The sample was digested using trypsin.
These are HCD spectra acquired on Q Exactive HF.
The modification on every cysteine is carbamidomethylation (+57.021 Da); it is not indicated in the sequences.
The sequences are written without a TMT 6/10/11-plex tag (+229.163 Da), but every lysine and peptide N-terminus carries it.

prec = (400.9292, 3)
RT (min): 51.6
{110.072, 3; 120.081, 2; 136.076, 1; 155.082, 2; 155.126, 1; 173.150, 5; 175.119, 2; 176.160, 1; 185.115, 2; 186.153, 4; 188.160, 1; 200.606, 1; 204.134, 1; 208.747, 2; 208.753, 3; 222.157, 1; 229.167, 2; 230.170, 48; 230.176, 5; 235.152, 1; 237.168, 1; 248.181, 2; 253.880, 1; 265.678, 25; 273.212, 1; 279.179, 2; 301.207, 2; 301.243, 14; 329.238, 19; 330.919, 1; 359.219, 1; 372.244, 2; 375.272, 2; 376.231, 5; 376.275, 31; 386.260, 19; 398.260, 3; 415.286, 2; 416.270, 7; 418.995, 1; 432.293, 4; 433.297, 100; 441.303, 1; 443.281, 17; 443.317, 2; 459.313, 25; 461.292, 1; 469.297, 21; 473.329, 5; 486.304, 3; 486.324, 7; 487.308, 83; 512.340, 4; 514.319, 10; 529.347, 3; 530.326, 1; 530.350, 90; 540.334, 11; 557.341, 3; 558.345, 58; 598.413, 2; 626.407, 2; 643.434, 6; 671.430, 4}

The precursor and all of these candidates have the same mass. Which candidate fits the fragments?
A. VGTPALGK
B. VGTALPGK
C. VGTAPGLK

Final answer: B, VGTALPGK. Matched b and y ions per candidate: 5 for A, 10 for B and 6 for C.

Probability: 99%
Peaks accounted for: 376.28 -> y_1+; 433.30 -> y_2+; 530.35 -> y_3+; 265.68 -> y_3++; 643.43 -> y_4+; 329.24 -> b_1+; 386.26 -> b_2+; 487.31 -> b_3+; 558.35 -> b_4+; 671.43 -> b_5+; 415.29 -> y_2-H2O+; 416.27 -> y_2-NH3+; 512.34 -> y_3-H2O+; 626.41 -> y_4-NH3+; 469.30 -> b_3-H2O+; 540.33 -> b_4-H2O+; 301.24 -> a_1+; 459.31 -> a_3+; 155.08 -> internal PG; 230.17 -> intact tag